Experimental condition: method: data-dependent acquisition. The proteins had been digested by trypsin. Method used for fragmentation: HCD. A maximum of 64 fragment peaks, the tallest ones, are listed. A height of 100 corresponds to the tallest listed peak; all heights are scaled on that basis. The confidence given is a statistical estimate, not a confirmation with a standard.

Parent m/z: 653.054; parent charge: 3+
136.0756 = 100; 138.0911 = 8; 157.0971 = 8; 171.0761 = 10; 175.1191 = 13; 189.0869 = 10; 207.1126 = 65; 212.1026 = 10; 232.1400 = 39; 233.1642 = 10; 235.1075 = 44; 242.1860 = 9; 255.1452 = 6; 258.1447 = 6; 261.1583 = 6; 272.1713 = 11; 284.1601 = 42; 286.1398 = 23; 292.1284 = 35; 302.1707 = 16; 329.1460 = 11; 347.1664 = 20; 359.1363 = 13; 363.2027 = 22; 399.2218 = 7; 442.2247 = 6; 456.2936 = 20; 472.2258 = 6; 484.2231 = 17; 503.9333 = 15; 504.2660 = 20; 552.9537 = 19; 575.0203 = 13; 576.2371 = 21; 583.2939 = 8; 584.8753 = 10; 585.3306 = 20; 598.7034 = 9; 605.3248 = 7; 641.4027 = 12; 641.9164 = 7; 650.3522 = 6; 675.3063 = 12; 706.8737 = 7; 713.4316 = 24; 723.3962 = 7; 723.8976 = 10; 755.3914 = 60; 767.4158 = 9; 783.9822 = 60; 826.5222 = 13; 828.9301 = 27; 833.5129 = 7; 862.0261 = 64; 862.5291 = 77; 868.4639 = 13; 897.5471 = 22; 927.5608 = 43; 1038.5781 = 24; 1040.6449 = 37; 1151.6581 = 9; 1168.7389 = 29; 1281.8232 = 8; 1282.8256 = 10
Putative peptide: YAGVGDIIKITIKEAIPR
Match probability: 99%
Close rivals: none found
Formula: C90H153N23O25
Monoisotopic mass: 1956.1408 Da
Matched intensity: 60%
Backbone bonds with an ion: 14 of 17
Neutral mass: 1956.140 Da
Fragment ions:
175.1191	y1
272.1713	y2
456.2936	y4
585.3306	y5
713.4316	y6
826.5222	y7
927.5608	y8
1040.6449	y9
1168.7389	y10
584.8753	y10^2+
1281.8232	y11
783.9822	y14^2+
833.5129	y15^2+
862.0261	y16^2+
575.0203	y16^3+
897.5471	y17^2+
598.7034	y17^3+
235.1075	b2
292.1284	b3
255.1452	y2-NH3
207.1126	a2
157.0971	internal GV
242.1860	internal IK
258.1447	internal KE
286.1398	internal GDI
329.1460	internal GVGD
399.2218	internal GDII
136.0756	Imm-Y
862.5291	y16^2+ isotope
1282.8256	y11 isotope